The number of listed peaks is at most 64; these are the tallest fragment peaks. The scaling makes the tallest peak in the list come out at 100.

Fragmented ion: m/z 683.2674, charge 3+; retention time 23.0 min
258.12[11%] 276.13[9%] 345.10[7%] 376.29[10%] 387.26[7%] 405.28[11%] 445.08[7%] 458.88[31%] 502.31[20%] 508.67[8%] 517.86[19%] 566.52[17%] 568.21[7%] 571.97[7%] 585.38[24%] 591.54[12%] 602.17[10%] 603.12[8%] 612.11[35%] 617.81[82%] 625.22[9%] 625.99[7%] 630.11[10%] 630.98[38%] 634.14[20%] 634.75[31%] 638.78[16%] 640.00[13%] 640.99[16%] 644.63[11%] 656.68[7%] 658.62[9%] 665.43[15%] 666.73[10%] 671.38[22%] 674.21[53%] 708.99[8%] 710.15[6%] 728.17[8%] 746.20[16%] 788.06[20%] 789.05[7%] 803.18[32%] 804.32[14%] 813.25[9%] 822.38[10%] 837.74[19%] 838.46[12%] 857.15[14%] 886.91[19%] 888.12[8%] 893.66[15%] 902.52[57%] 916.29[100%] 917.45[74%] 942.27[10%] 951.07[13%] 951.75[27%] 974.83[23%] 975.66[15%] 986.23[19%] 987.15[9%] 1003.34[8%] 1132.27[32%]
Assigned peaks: 276.13 -> y2 +EQ | 788.06 -> y6 | 1132.27 -> y9 +SQE | 746.20 -> b4 | 803.18 -> b5 +G | 916.29 -> b6 +I | 1003.34 -> b7 +S | 502.31 -> b7 2+ | 630.98 -> b9 2+ +QE | 674.21 -> b10 2+ +S | 822.38 -> b12 2+ +S[Phospho]E | 886.91 -> b13 2+ +E | 951.75 -> b14 2+ +E | 728.17 -> b4-H2O | 813.25 -> b12-H2O 2+ | 837.74 -> b13-H3PO4 2+ | 902.52 -> b14-H3PO4 2+ | 942.27 -> b14-H2O 2+ | 789.05 -> y6 13C | 804.32 -> b5 13C | 917.45 -> b6 13C
Ranking:
* [TMT6plex]-EEEEGISQESS[Phospho]EEEQ (more likely than not, 70%)
* [TMT6plex]-EEEEGISQES[Phospho]SEEEQ (less likely, 20%)
Observed mass: 2046.780 Da

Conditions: Organism(s): Homo sapiens. Protease used: trypsin. MS instrument: Orbitrap Fusion Lumos | fragmentation: CID. The fragment scans are low resolution (about ±0.5 m/z).